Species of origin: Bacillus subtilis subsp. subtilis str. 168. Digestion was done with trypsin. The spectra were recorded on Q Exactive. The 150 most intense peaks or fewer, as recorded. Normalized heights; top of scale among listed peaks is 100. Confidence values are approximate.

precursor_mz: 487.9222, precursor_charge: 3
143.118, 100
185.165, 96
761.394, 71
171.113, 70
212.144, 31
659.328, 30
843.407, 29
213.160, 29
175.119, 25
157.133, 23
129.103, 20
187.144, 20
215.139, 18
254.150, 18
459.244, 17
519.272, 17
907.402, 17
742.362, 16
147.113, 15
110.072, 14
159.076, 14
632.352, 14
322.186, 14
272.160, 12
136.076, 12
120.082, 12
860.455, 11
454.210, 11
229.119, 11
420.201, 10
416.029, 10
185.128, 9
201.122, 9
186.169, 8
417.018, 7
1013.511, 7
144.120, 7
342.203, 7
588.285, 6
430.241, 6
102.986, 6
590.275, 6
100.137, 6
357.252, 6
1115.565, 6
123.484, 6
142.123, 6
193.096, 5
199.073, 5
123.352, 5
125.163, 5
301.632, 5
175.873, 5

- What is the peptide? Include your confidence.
  - VALTGLTM[Oxidation]AEHFR	98%

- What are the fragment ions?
  110.072: imm(H), 120.082: imm(F), 143.118: a2, 144.120: a2 13C, 171.113: b2, 175.119: y1, 254.150: LTG-H2O internal, 272.160: LTG internal, 322.186: y2, 454.210: y7^2+, 459.244: y3, 588.285: y4, 659.328: y5, 742.362: y6-CH4SO, 843.407: y7-CH4SO, 907.402: y7, 1013.511: y9-CH4SO

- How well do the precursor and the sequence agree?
  That is an error of +0.1 ppm, since the calculated m/z is 487.9221.

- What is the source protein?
  ATP synthase subunit beta (atpD, P37809), residues 228 to 240.